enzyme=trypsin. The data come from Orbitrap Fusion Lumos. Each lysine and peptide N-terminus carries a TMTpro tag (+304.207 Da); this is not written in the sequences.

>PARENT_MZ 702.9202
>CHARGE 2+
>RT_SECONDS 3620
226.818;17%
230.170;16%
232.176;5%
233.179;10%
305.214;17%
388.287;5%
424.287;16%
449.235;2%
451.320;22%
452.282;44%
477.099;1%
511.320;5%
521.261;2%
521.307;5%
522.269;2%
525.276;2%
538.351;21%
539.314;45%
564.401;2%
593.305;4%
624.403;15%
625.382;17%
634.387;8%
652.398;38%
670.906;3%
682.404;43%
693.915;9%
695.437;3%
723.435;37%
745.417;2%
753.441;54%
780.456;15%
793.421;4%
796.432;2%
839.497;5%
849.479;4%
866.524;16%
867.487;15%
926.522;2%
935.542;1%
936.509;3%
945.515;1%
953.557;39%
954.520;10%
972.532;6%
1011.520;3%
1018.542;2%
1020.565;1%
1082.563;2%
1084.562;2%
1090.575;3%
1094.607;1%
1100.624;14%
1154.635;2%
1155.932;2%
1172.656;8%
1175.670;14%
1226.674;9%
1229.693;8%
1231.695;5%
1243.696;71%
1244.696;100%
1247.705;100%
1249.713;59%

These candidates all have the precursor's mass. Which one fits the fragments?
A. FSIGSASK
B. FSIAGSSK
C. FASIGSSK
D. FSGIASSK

Choice B, FSIAGSSK.

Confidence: confident
Identified fragments: 753.44 [y5], 539.31 [b2], 452.28 [b1], 682.40 [y4], 953.56 [y7], 652.40 [b3], 723.44 [b4], 451.32 [y1], 538.35 [y2], 305.21 [whole tag], 625.38 [y3], 866.52 [y6], 424.29 [a1], 867.49 [b6], 624.40 [a3], 780.46 [b5], 954.52 [b7], 693.92 [precursor-18^2+], 634.39 [b3-18], 521.31 [b2-18], 839.50 [a6], 511.32 [a2], 849.48 [b6-18], 695.44 [a4], 936.51 [b7-18], 926.52 [a7], 935.54 [y7-18]